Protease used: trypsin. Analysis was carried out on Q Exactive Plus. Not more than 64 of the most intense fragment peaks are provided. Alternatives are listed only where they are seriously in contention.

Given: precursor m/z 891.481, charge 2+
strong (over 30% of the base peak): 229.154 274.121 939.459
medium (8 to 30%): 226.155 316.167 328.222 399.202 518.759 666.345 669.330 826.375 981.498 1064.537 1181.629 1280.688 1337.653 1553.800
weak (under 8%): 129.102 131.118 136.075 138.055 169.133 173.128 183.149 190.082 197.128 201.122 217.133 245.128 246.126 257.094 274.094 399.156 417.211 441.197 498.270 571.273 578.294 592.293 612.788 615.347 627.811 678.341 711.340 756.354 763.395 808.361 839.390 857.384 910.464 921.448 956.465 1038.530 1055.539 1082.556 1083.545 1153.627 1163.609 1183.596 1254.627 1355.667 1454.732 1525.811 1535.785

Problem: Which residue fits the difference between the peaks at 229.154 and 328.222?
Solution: The interval measures 99.068 and matches valine (V), residue mass 99.068.

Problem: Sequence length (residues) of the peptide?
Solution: It has 16 residues.

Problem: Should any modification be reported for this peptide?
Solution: Yes - carbamidomethylation on C2.

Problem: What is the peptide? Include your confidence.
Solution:
  IC(+57.02)PKPDDLPFATVVPL: 99%

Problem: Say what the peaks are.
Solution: y2 +PL (229.15), y3 +V (328.22), b2 +IC(+57.02) (274.12), b7 (826.38), b8 +L (939.46), b9(2+) +P (518.76), b10(2+) +F (592.29), b11 +A (1254.63), b11(2+) (627.81), b12 +T (1355.67), b12(2+) (678.34), b13 +V (1454.73), b14 +V (1553.80), b7-H2O (808.36), b8-H2O (921.45), b12-H2O (1337.65), b12-H2O(2+) (669.33), b14-H2O (1535.79), a2 (246.13), a14 (1525.81), internal-VP-CO (169.13), internal-TV-CO (173.13), internal-VP (197.13), internal-TV (201.12), internal-PF-CO (217.13), internal-PK (226.16), internal-PF (245.13), internal-PFA (316.17), internal-PFAT (417.21), internal-PDDL (441.20), internal-PFATVV (615.35), internal-PKPDDL (666.35)